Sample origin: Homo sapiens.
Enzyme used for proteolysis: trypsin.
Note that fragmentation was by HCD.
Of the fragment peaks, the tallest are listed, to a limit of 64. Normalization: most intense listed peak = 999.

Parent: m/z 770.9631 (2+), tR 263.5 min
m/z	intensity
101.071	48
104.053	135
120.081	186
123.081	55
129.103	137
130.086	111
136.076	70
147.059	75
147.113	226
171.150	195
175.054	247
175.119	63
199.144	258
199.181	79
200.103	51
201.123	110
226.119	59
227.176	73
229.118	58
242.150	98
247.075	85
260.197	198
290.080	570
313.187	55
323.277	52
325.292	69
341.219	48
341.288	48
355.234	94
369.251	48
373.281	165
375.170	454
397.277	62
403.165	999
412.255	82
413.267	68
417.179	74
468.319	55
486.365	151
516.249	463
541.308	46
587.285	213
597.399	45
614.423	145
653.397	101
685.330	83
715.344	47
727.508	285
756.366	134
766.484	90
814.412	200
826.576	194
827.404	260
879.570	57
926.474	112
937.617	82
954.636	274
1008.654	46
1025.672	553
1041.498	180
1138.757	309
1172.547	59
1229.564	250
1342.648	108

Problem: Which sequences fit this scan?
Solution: {"(+43.01)-MDILAQVLQILLK": "almost certain, 99%"}

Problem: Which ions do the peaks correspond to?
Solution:
- b3, 403.165
- b2, 290.080
- y9, 1025.672
- b4, 516.249
- a3, 375.170
- y10, 1138.757
- y6, 727.508
- y8, 954.636
- b1, 175.054
- y1, 147.113
- b5, 587.285
- b7, 814.412
- y2, 260.197
- y7, 826.576
- y3, 373.281
- y4, 486.365
- y5, 614.423
- y1-18, 129.103
- Imm-M, 104.053
- y1-17, 130.086
- internal DI-28, 201.123
- internal LQ, 242.150
- internal LQI, 355.234
- internal LAQV, 412.255
- internal IL-28, 199.181
- a1, 147.059
- internal IL, 227.176
- internal DI, 229.118
- internal LQIL, 468.319
- internal LAQ, 313.187
- internal AQ, 200.103
- internal QVL, 341.219
- Imm-Q, 101.071
- b6, 715.344
- y9-17, 1008.654
- y5-17, 597.399